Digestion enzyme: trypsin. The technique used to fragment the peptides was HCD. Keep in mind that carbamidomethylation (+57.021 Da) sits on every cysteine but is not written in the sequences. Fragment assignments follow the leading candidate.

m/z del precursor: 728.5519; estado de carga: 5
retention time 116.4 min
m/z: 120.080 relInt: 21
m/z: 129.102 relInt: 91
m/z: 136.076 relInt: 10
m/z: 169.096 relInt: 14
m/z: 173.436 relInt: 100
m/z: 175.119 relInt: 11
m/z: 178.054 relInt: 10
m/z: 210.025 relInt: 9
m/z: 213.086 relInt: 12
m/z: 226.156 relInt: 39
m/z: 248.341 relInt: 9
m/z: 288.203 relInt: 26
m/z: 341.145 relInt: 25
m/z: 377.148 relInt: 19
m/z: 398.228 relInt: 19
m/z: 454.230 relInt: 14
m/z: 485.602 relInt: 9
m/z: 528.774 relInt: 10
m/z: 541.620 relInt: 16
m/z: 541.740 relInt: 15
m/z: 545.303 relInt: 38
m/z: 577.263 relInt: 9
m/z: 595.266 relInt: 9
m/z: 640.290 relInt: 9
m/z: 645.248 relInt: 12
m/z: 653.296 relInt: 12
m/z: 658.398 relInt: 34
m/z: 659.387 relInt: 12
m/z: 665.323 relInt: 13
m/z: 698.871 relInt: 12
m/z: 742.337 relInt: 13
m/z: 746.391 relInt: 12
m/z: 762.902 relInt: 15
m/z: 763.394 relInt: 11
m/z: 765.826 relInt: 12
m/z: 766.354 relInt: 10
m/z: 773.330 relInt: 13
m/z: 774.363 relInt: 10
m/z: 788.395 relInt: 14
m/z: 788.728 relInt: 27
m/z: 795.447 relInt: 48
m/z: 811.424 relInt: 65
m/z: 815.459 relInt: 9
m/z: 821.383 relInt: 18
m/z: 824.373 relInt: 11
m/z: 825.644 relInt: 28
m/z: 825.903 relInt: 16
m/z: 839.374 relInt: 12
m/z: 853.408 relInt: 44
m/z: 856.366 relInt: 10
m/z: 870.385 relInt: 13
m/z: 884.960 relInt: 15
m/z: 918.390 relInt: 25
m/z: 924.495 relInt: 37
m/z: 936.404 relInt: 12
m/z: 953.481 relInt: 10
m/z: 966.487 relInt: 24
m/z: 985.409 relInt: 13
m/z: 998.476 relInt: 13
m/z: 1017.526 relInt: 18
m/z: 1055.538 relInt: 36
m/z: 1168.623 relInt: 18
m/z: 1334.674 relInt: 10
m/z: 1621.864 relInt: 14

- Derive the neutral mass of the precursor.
  The expression (m/z − 1.00728) × 5 evaluates to 3637.723 Da.

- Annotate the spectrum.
  - 175.119: y1 +R
- 288.203: y2 +I
- 545.303: y4 +QE
- 658.398: y5 +I
- 795.447: y6 +H
- 398.228: y6^2+
- 924.495: y7 +E
- 1055.538: y8 +M
- 1168.623: y9 +L
- 698.871: y11^2+ +DL
- 762.902: y12^2+ +Q
- 1621.864: y13 +P
- 811.424: y13^2+
- 884.960: y14^2+ +F
- 953.481: y15^2+ +H
- 788.395: y20^3+
- 213.086: b2 +DP
- 640.290: b6
- 856.366: b8 +DT
- 985.409: b9 +E
- 824.373: b22^3+
- 454.230: y7-17^2+
- 341.145: int(PQD)
- 595.266: int(PAMASH)
- 120.080: immonium F
- 136.076: immonium Y
- 788.728: y20^3+ isotope

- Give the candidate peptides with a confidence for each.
  DPKPDSDTEKYPAMASHFPQDLLMEHIQEIR, 99%

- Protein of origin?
  CDK5 regulatory subunit-associated protein 2 (Cdk5rap2, Q8K389), residues 1380 to 1410.

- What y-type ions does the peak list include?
  y1, y2, y4, y5, y6, y7, y8, y9, y11, y12, y13, y14, y15 and y20.

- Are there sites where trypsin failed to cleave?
  1 missed: after K10.